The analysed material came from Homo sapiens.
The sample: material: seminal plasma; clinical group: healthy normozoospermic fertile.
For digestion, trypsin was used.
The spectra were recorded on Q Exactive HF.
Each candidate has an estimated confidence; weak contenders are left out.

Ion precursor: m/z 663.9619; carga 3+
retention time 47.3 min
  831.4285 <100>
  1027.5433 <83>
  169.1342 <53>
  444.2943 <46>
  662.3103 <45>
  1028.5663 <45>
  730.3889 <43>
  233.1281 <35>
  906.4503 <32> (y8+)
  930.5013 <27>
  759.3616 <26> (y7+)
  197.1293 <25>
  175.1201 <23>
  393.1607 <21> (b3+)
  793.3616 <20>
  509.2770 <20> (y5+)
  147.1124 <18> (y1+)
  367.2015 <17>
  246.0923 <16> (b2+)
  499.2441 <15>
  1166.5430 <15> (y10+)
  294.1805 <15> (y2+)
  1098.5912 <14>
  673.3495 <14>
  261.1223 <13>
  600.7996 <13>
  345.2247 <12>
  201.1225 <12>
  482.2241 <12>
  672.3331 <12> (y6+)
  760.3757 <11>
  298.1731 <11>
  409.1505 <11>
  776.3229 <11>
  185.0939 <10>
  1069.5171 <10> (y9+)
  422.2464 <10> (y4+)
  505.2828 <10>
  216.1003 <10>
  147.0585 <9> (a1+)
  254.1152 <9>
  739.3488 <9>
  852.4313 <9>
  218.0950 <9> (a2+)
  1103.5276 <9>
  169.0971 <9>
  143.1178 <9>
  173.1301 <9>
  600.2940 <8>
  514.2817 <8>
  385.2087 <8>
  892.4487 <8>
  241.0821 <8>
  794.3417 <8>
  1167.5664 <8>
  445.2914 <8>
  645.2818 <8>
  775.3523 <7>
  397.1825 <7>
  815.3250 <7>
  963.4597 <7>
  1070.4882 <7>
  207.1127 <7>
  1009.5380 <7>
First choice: C[+71.0371]AFSSQEPYFSYSGAFK [leaning]